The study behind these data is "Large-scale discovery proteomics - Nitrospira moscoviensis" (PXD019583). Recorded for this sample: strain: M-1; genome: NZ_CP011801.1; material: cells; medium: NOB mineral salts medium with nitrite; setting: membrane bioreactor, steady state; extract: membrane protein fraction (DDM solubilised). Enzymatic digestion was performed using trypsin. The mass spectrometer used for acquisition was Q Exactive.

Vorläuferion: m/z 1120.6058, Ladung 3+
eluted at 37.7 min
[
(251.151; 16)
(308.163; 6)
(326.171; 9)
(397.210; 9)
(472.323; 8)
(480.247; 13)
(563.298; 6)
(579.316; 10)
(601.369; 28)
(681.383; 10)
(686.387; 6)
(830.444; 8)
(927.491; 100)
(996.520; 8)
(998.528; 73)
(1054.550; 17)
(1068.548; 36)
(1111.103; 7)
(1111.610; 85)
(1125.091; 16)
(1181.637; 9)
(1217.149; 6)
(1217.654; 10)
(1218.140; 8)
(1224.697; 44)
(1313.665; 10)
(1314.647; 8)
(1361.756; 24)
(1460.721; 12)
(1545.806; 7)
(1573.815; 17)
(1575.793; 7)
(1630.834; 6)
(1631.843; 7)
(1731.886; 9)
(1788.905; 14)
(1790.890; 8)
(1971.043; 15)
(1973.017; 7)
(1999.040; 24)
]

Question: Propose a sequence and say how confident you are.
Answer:
1) [Gln->pyro-Glu]-QTIATVENRGPYFIGTGPIHLIAPGGDELIAR (prob. 90%)

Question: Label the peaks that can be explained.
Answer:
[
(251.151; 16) internal-IH
(308.163; 6) b3-H2O
(326.171; 9) b3
(397.210; 9) b4
(472.323; 8) y4
(480.247; 13) b5-H2O
(563.298; 6) unassigned
(579.316; 10) b6-H2O
(601.369; 28) y5
(681.383; 10) y13^2
(686.387; 6) unassigned
(830.444; 8) y8
(927.491; 100) y9
(996.520; 8) b9
(998.528; 73) y10
(1054.550; 17) unassigned
(1068.548; 36) b20^2
(1111.103; 7) unassigned
(1111.610; 85) y11
(1125.091; 16) b21^2
(1181.637; 9) b22^2
(1217.149; 6) b23^2
(1217.654; 10) b23^2 iso1
(1218.140; 8) unassigned
(1224.697; 44) y12
(1313.665; 10) b12
(1314.647; 8) unassigned
(1361.756; 24) y13
(1460.721; 12) b13
(1545.806; 7) a14
(1573.815; 17) b14
(1575.793; 7) unassigned
(1630.834; 6) b15
(1631.843; 7) b15 iso1
(1731.886; 9) b16
(1788.905; 14) b17
(1790.890; 8) unassigned
(1971.043; 15) a19
(1973.017; 7) unassigned
(1999.040; 24) b19
]

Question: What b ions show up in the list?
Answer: b3, b4, b9, b12, b13, b14, b15, b16, b17, b19, b20, b21, b22 and b23.